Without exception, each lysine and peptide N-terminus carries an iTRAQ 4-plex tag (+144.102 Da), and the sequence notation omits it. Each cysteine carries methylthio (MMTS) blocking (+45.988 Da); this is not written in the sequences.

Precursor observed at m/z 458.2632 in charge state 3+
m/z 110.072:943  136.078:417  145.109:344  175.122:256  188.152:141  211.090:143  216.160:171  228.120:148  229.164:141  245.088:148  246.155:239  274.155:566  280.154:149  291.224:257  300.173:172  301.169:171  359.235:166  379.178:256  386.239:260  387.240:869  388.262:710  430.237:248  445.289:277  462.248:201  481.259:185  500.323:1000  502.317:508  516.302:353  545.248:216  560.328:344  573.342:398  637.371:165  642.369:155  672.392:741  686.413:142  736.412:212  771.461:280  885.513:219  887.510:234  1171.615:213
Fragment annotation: 388.262 y2+, 445.289 y3+, 502.317 y4+, 573.342 y5+, 736.412 y6+, 274.155 b1+, 387.240 b2+, 500.323 b3+, 637.371 b4+, 246.155 a1+, 359.235 a2+, 110.072 immonium H, 136.078 immonium Y, 145.109 tag ion
Proposed sequence: EILHYAGGPK
P(correct): 65%
Lower-ranked matches: EIIHYAGGPK (confidence 35%)
Mass alone cannot separate the I and L versions.
Measured neutral mass: 1371.768 Da

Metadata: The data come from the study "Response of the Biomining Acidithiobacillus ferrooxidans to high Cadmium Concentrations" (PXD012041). Sample organism: Acidithiobacillus ferrooxidans ATCC 53993. Cells washed, sonicated; proteins precipitated, reduced (TCEP), alkylated (MMTS), trypsin-digested, iTRAQ 4-plex labelled (114 control, 115 adapted 100 mM CdSO4, 116 75 mM CdSO4 shock), pooled; nanoLC C18 250 min gradient, TripleTOF 5600 IDA. Sample details: strain: ATCC 53993; material: cells; itraq mix: control (114), adapted to 100 mM CdSO4 (115), 60 min shock in 75 mM CdSO4 (116). Proteolytic enzyme: trypsin. The data come from TripleTOF 5600.